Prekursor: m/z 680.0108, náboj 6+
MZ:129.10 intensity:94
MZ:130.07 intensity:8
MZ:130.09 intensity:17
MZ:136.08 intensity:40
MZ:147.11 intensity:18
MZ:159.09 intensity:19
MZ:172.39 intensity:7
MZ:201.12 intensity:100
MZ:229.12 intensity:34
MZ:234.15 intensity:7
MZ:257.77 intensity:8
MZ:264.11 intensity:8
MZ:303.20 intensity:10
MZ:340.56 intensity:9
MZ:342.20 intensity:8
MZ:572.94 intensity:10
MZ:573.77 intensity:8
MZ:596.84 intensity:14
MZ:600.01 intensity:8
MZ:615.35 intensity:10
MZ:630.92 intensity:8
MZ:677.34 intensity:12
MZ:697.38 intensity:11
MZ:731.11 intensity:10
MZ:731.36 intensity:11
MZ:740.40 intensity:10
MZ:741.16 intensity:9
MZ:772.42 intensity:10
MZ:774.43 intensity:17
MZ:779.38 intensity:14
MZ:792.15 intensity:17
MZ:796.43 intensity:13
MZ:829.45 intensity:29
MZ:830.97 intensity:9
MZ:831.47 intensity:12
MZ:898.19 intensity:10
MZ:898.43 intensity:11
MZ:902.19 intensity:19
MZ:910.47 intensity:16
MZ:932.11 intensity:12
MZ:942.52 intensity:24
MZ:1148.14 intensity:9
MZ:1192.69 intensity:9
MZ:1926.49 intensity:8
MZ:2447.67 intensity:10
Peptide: DIIKYYNPFKC(+57.02)DWNQYEHINQIHLLGPDKEGVK - highly likely
Monoisotopic mass: 4074.0098 Da; Error: +2.8 ppm; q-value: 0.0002; From protein: Protein virilizer (LOC113498227, A0A7E5W057); Species: Trichoplusia ni; Order not shown by the fragments: D1-I2, K4-Y6, P8-D12, W13-Q15, Y16-E17, N20-I22, H23-L24, P27-E30, G31-V32
Fragment annotation:
m/z 129.10: y1-H2O
m/z 130.09: y1-NH3
m/z 136.08: Y immonium
m/z 147.11: y1
m/z 159.09: W immonium
m/z 201.12: a2
m/z 229.12: b2
m/z 303.20: y3
m/z 342.20: b3
m/z 596.84: y11 2+
m/z 600.01: y16 3+
m/z 615.35: b5-H2O
m/z 697.38: y18 3+
m/z 772.42: y7
m/z 774.43: y14 2+
m/z 779.38: b12 2+
m/z 796.43: b6
m/z 829.45: y8
m/z 830.97: y15 2+
m/z 831.47: y15 2+ isotope
m/z 910.47: b7
m/z 942.52: y9

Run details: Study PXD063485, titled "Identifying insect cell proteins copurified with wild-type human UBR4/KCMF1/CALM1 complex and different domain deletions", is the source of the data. The analysed material came from Trichoplusia ni. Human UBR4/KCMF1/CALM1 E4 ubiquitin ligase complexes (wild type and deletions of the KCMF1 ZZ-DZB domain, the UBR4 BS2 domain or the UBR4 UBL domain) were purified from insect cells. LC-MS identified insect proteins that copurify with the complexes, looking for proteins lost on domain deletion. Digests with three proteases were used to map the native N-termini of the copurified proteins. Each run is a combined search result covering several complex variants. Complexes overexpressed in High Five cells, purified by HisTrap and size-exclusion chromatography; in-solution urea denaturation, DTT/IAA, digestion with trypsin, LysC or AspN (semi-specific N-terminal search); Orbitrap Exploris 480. Recorded for this sample: strain: High Five cells; material: purified recombinant human UBR4/KCMF1/CALM1 complex with copurified insect proteins; extract: HisTrap affinity and size-exclusion purification. The enzyme used for digestion was Asp-N. Spectra from Orbitrap Exploris 480, fragmentation method HCD.